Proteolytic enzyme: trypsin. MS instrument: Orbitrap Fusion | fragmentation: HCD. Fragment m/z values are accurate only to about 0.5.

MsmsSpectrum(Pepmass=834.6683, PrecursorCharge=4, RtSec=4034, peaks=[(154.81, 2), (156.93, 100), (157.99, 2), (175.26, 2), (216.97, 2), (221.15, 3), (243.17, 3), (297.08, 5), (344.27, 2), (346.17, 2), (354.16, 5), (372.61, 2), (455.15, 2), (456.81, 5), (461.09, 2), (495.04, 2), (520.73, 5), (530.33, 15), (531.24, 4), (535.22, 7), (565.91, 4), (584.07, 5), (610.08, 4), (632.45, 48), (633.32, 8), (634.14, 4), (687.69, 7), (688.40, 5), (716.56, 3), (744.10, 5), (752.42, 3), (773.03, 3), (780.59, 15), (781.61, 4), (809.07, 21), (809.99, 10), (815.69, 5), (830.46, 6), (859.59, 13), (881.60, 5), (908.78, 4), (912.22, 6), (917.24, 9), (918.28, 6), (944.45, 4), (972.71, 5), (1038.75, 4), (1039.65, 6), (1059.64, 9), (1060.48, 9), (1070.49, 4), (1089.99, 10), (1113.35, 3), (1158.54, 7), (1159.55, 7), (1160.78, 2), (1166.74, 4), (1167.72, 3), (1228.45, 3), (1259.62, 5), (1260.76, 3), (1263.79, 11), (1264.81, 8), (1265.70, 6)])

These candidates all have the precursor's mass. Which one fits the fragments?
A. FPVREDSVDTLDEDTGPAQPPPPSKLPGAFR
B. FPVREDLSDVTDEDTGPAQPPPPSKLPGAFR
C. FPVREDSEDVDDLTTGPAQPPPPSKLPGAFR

Answer B: FPVREDLSDVTDEDTGPAQPPPPSKLPGAFR. Match counts for b and y ions: 20 for A, 25 for B and 15 for C.

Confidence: firm, 99%
Ions assigned: 156.93 (y1-H2O), 632.45 (y12^2), 809.07 (y16^2), 780.59 (y15^2), 530.33 (b9^2 or y5-NH3), 859.59 (y17^2), 1263.79 (y12), 1089.99 (y21^2), 917.24 (y18^2), 1059.64 (b9), 1264.81 (y12 13C), 1158.54 (b10), 584.07 (y11^2), 1259.62 (b11), 944.45 (b8), 1166.74 (y11), 1260.76 (b11 13C), 752.42 (b13^2), 1167.72 (y11 13C), 344.27 (b3), 175.26 (y1)